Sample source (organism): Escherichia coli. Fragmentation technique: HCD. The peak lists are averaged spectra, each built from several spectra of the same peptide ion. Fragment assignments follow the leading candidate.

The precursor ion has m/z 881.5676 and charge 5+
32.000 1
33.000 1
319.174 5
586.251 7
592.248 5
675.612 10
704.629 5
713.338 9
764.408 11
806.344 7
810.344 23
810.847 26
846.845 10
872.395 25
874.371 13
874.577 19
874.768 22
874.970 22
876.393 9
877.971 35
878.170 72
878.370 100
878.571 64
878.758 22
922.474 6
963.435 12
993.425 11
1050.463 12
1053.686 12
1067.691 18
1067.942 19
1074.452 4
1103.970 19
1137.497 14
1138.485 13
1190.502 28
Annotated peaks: 319.174 (y3), 713.338 (y6), 876.393 (y7), 963.435 (y8), 1050.463 (y9), 1137.497 (y10), 810.344 (y16^2), 586.251 (y17^3), 993.425 (y19^2), 1190.502 (y23^2), 1074.452 (y30^3), 592.248 (b13^2), 675.612 (b20^3), 704.629 (b21^3), 1138.485 (y22-NH3^2), 846.845 (b18-H2O^2), 877.971 (parent-H2O^5), 878.170 (parent-NH3^5), 810.847 (y16^2 isotope), 878.370 (parent-NH3^5 isotope), 878.571 (parent-NH3^5 2nd isotope), 878.758 (parent-NH3^5 3rd isotope)
First choice: HGSGSGQSSGFGHHESSSWQSSGYTQHGSGSGHSSSYEQHGSR (confidence 90%)
Modified residues: none | Calculated monoisotopic mass: 4402.8018 Da | Intensity explained: 72% | Bond coverage: 12 of 42 | Order taken from the database: H1-H13, H14-Q20, S22-Y24, T25-Q26, G28-H33, E38-H40, G41-R43